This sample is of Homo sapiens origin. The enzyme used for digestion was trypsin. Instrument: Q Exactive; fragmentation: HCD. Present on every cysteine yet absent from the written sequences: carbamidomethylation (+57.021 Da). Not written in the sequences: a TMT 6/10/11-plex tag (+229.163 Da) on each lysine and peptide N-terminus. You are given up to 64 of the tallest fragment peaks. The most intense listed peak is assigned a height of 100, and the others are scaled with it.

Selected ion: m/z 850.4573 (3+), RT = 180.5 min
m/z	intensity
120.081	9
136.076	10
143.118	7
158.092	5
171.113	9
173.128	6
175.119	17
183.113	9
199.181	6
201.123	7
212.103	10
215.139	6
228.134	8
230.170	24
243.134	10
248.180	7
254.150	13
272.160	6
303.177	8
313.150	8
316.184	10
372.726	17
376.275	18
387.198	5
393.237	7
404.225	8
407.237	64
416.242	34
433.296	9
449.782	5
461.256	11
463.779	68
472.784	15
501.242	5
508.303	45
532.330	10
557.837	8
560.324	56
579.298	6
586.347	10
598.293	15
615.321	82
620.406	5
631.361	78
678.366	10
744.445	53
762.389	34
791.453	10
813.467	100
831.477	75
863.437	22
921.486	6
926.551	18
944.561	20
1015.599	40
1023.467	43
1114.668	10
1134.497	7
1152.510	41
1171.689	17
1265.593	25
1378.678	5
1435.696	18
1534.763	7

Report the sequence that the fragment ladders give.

A neutral mass of 2548.350 Da follows from the precursor at m/z 850.4573 with charge 3+.

Reading the y ions from the C-terminus, with water plus a proton (19.018) as the start:
y1 175.119: +156.101 = R
y ion 303.177: +128.058 = perhaps Q, or A + G (order unknown)
y ion 404.225: +101.048 = T
y ion 615.321: +211.096 = perhaps N + P (order unknown)
y ion 762.389: +147.068 = F
y ion 863.437: +101.048 = T
y ion 1023.467: +160.030 = C(+57.02)
y ion 1152.510: +129.043 = E
y ion 1265.593: +113.083 = L/I
y ion 1378.678: +113.085 = L/I
y ion 1435.696: +57.018 = G
y ion 1534.763: +99.067 = V
From the end of the y ladder to the whole peptide (MH+): 1014.59 = a stretch of undetermined residues

We read the b series from the N-terminus, starting from a proton (1.007):
b ion 461.256: +460.249 = perhaps A + C(+57.02), after taking off the terminal +229.16 (order unknown)
b ion 560.324: +99.068 = V
b ion 631.361: +71.037 = A
b ion 744.445: +113.084 = L/I
b ion 831.477: +87.032 = S
b ion 944.561: +113.084 = L/I
b ion 1015.599: +71.038 = A
b ion 1114.668: +99.069 = V
b ion 1171.689: +57.021 = G

These steps get as far as (460.249 Da)VALSLAVGLLECTF(211.096 Da)T(128.058 Da)R, leaving the gaps open. Read L as L or I.

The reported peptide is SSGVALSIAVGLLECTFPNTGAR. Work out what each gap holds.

Gap 460.249 -> [TMT6plex]-SSG (460.248)
Gap 211.096 -> PN (211.096)
Gap 128.058 -> GA (128.059)
Total: 2548.352 Da calculated, 2548.350 Da from the precursor.

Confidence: very strong, 99%
Peak identities:
120.081	F immonium
143.118	internal VA-28
158.092	y1-17
171.113	internal VA
173.128	internal LS-28
175.119	y1
183.113	internal LS-18
201.123	internal LS
212.103	internal PN
215.139	internal LE-28
228.134	internal GVA
230.170	cleaved tag
243.134	internal LE
254.150	internal ALS-18
272.160	internal ALS
303.177	y3
313.150	internal PNT
387.198	y4-17
404.225	y4
461.256	b3
501.242	y5-17
532.330	a4
560.324	b4
598.293	y6-17
615.321	y6
631.361	b5
744.445	b6
762.389	y7
813.467	b7-18
831.477	b7
863.437	y8
926.551	b8-18
944.561	b8
1015.599	b9
1023.467	y9
1114.668	b10
1134.497	y10-18
1152.510	y10
1171.689	b11
1265.593	y11
1378.678	y12
1435.696	y13
1534.763	y14